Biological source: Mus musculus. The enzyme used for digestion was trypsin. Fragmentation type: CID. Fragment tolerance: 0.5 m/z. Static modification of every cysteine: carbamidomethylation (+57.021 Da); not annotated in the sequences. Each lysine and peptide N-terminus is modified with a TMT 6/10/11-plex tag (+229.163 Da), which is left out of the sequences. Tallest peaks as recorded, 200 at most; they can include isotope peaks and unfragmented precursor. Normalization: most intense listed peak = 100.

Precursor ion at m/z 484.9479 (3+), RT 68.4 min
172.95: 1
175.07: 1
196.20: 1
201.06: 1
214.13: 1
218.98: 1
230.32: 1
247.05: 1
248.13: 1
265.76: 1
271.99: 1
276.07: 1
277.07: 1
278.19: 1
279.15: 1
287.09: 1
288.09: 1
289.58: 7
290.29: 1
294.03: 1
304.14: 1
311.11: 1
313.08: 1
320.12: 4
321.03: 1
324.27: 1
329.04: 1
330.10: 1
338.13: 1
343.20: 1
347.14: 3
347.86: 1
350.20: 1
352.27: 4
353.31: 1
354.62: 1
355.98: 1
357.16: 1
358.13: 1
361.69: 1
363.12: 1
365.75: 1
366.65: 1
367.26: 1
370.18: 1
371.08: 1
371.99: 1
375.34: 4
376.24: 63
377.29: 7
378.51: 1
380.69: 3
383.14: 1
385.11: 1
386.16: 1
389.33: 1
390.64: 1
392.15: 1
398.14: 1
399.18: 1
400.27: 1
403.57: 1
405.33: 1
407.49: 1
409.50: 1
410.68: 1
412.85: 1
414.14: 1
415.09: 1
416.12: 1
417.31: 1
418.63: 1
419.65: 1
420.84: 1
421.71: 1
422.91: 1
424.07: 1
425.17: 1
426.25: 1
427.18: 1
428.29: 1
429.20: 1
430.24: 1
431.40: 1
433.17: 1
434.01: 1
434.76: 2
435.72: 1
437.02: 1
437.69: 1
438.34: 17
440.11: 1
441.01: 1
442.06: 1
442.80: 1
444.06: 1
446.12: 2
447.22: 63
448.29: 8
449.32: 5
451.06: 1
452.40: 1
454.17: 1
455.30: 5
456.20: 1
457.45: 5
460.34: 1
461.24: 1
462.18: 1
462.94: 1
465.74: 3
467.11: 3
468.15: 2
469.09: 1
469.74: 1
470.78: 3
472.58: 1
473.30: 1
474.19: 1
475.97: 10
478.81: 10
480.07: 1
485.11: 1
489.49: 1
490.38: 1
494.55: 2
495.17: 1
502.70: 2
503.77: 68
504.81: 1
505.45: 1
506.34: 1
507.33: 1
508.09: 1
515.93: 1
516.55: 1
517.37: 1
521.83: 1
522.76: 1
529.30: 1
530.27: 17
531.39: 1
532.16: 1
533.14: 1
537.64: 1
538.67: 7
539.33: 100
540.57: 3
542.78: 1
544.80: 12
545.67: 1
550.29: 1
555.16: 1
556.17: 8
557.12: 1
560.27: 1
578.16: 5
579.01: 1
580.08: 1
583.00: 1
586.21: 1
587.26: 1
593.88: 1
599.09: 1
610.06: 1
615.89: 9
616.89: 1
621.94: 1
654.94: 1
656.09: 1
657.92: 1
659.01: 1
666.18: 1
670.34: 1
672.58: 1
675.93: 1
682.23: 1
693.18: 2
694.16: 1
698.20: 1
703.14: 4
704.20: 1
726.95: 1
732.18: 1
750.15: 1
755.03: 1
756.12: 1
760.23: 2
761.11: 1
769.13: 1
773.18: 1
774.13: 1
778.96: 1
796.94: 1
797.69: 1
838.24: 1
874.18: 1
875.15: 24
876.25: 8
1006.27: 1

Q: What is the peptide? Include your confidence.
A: GIGVFGDMAK
Conf.: confident

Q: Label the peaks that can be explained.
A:
| m/z | ion |
|---|---|
| 376.24 | y1 |
| 447.22 | y2 |
| 578.16 | y3 |
| 289.58 | y3 2+ |
| 347.14 | y4 2+ |
| 556.17 | b4 |
| 703.14 | b5 |
| 352.27 | b5 2+ |
| 380.69 | b6 2+ |
| 875.15 | b7 |
| 438.34 | b7 2+ |
| 503.77 | b8 2+ |
| 539.33 | b9 2+ |
| 494.55 | b8-H2O 2+ |
| 530.27 | b9-H2O 2+ |
| 478.81 | precursor-H2O 3+ |
| 377.29 | y1 M+1 |
| 448.29 | y2 M+1 |
| 557.12 | b4 M+1 |
| 579.01 | y3 M+1 |
| 704.20 | b5 M+1 |
| 876.25 | b7 M+1 |

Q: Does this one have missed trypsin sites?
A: No.

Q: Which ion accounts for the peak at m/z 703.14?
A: Ion b5 is the peak at m/z 703.14: the first 5 residues (GIGVF), charge 1+.

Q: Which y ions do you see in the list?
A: y1, y2, y3 and y4.